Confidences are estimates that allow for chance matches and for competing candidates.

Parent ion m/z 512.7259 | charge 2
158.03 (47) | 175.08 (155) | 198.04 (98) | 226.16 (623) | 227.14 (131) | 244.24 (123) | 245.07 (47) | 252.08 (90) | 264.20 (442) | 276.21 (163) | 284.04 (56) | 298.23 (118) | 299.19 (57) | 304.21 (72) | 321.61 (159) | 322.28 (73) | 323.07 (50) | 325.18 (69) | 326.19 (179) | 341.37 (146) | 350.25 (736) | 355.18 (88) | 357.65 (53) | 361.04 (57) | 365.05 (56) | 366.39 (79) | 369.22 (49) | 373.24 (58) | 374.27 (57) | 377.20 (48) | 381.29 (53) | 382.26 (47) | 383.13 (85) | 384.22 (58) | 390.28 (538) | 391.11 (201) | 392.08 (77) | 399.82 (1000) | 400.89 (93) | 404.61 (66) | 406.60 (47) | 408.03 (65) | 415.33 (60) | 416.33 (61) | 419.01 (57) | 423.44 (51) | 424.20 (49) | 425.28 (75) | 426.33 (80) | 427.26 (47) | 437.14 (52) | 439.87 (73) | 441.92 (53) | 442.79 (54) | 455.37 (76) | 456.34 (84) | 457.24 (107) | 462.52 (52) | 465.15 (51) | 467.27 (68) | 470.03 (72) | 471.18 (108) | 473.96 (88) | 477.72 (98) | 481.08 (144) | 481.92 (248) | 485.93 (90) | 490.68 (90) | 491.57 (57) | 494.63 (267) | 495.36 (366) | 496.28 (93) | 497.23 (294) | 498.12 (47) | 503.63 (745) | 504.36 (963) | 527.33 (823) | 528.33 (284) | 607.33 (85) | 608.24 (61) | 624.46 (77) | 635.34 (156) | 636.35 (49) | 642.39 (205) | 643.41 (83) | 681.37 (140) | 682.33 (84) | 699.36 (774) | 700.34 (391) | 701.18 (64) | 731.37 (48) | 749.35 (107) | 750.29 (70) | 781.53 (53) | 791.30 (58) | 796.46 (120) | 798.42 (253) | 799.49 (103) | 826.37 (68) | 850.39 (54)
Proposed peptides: {"[Gln->pyro-Glu]-QDVGDHNTR": "99%"}
Modified residues: cyclisation to pyroglutamate on the N-terminus | Error: +0.3 ppm | Matched intensity: 53% | Backbone bonds with an ion: 8 of 8 | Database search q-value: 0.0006 | Neutral mass: 1023.437 Da | Order taken from the database: none
Interpreted peaks:
ion	m/z
y1	175.08
b2	227.14
y4²⁺	264.20
y2	276.21
a3	298.23
b3	326.19
y6²⁺	350.25
a4	355.18
y3-NH3	373.24
b4	383.13
y3	390.28
y3+i	391.11
y7²⁺	399.82
y8²⁺	457.24
p-H2O²⁺	503.63
y4	527.33
y4+i	528.33
a6	607.33
b6	635.34
b6+i	636.35
y5	642.39
y5+i	643.41
y6-H2O	681.37
y6	699.36
y6+i	700.34
b7-H2O	731.37
b7	749.35
y7	798.42
y7+i	799.49
b8	850.39

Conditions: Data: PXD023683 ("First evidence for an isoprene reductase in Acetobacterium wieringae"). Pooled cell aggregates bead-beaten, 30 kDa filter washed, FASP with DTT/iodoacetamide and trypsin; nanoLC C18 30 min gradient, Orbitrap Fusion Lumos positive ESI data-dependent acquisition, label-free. The sample was digested using trypsin. Run on Orbitrap Fusion Lumos, fragmented with HCD. Fragment masses are of low resolution, good to about 0.5 m/z.